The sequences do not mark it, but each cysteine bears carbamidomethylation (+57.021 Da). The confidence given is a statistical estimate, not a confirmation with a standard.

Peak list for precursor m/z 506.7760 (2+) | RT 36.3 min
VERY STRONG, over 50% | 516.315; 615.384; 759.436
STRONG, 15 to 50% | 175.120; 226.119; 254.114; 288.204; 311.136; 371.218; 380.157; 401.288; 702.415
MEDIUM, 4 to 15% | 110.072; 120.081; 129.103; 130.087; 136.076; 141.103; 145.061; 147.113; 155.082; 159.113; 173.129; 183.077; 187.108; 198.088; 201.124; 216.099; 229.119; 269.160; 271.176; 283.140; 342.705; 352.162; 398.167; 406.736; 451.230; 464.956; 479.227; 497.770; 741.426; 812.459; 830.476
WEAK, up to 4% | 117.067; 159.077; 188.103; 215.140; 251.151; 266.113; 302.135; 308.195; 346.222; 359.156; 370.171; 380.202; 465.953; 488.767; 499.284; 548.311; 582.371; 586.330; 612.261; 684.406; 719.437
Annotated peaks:
175.120,y1
288.204,y2
401.288,y3
516.315,y4
615.384,y5
308.195,y5 2+
702.415,y6
759.436,y7
830.476,y8
183.077,b2
254.114,b3
311.136,b4
398.167,b5
612.261,b7
271.176,y2-NH3
499.284,y4-NH3
684.406,y6-H2O
342.705,y6-H2O 2+
741.426,y7-H2O
371.218,y7-H2O 2+
812.459,y8-H2O
406.736,y8-H2O 2+
380.157,b5-H2O
479.227,b6-H2O
155.082,a2
226.119,a3
283.140,a4
370.171,a5
497.770,prec-H2O 2+
117.067,int. GS-CO
145.061,int. GS
159.113,int. SV-CO
187.108,int. SV
198.088,int. AGS-H2O
201.124,int. DI-CO
216.099,int. AGS
229.119,int. DI
302.135,int. SVD
359.156,int. GSVD
Best match: (-17.03)-QAAGSVDILR 99%
Formula: C43H73N13O15 | Calculated mass: 1011.5349 Da | Precursor mass error: +2.5 ppm | Protein match: Tuftelin (TUFT1, Q9NNX1) | Position in protein: 18-27 | Organism: Homo sapiens | Observed mass: 1011.537 Da | Stretches of unproven order: Q1-A2

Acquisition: The sample comes from Homo sapiens. MS/MS fragmentation: HCD.